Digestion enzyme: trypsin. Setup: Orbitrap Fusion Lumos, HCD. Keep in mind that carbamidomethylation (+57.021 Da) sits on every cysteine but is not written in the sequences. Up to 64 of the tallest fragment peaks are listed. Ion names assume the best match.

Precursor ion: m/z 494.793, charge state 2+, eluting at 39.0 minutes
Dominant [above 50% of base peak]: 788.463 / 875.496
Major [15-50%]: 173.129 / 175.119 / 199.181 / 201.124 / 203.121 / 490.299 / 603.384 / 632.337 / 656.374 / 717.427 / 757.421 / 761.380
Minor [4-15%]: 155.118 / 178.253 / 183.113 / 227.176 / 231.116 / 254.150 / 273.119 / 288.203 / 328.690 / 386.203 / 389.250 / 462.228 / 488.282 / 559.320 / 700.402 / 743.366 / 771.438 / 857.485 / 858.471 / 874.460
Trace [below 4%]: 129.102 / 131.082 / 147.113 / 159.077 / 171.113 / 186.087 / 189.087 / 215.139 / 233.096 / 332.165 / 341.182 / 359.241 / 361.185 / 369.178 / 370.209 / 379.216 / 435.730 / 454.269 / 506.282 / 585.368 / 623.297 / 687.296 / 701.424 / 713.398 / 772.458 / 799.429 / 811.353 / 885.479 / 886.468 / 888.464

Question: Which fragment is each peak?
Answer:
* 875.496 = y8
* 788.463 = y7
* 717.427 = y6
* 490.299 = y4
* 175.119 = y1
* 603.384 = y5
* 201.124 = b2
* 173.129 = a2
* 183.113 = b2-H2O
* 389.250 = y3
* 858.471 = y8-NH3
* 254.150 = b3-H2O
* 857.485 = y8-H2O
* 771.438 = y7-NH3
* 700.402 = y6-NH3
* 386.203 = b4
* 273.119 = int SAN
* 288.203 = y2
* 369.178 = b4-NH3
* 186.087 = int AN
* 131.082 = int SA-CO
* 159.077 = int SA
* 215.139 = int LT
* 585.368 = y5-H2O

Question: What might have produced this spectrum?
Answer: ISANLTTIR
Match confidence: 99%

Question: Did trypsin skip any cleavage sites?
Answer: Zero.

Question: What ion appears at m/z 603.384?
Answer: That's y5 at m/z 603.384, in other words the last 5 residues (LTTIR), charge 1+.

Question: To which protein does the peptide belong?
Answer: Sulfate exporter family transporter (Moth_1635, Q2RI02), residues 369 to 377 (shared; other genes: 2).

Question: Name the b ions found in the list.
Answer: b2 and b4.